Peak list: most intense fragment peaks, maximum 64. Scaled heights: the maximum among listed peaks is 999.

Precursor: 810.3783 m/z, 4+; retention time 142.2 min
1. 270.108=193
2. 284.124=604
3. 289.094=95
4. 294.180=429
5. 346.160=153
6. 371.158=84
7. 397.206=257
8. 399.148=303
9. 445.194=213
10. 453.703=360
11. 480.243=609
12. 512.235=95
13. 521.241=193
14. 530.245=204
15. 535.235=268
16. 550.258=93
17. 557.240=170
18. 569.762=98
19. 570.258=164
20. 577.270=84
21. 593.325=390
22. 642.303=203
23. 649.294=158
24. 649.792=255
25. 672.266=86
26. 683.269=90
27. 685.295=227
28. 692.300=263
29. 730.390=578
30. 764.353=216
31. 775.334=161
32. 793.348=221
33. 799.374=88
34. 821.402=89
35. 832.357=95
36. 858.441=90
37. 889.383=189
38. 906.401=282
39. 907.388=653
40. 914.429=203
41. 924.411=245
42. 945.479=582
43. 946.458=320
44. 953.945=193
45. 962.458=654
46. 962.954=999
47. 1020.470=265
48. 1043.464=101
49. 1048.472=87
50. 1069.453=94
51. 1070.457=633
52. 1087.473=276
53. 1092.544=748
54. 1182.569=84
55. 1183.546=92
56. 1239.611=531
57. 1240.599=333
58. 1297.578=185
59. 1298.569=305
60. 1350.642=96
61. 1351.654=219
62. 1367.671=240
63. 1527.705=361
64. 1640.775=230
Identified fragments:
294.180  y2 +FK
480.243  y4 +GE
593.325  y5 +L
730.390  y6 +H
858.441  y7 +Q
945.479  y8 +S
1092.544  y9 +F
1239.611  y10 +F
1367.671  y11 +Q
1527.705  y12 +C(+57.02)
764.353  y12^2
1640.775  y13 +L
962.458  y16^2 +PGE
924.411  b8
1087.473  b9 +Y
1350.642  y11-NH3
953.945  y16-NH3^2
577.270  b5-H2O
692.300  b6-NH3
346.160  b6-H2O^2
793.348  b7-NH3
906.401  b8-H2O
907.388  b8-NH3
453.703  b8-H2O^2
1069.453  b9-H2O
1070.457  b9-NH3
535.235  b9-H2O^2
1182.569  b10-H2O
1183.546  b10-NH3
1297.578  b11-H2O
1298.569  b11-NH3
649.294  b11-H2O^2
649.792  b11-NH3^2
270.108  int(DPG)
284.124  int(PGE)
289.094  int(C(+57.02)Q)
397.206  int(PGEL)
399.148  int(DPGE)
557.240  int(PGELC(+57.02))
685.295  int(PGELC(+57.02)Q)
962.954  y16^2+i
Putative peptide: QIDTHNTNYIDPGELC(+57.02)QFFSQHLGEFK
P(correct): 0.99
Formula: C144H208N38O46S
Mass error: +0.5 ppm
Intensity explained: 78%
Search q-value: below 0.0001
Source protein: EF-hand domain-containing protein (MEDL_61897, A0A8S3UX55)
Location: 36-62
Protein's organism: Mytilus edulis
Neutral mass: 3237.484 Da
Stretches of unproven order: Q1-N8, I10-D11, P12-E14, G24-E25, F26-K27

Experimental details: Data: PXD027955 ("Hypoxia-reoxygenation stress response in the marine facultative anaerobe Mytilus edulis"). Sampled organism(s): Mytilus edulis. Conditions of this sample: material: digestive gland mitochondria; extract: phosphoprotein enrichment; treatment: hypoxia-reoxygenation (10 min anoxia, 15 min reoxygenation). Digestion was done with trypsin. Source instrument: Q Exactive.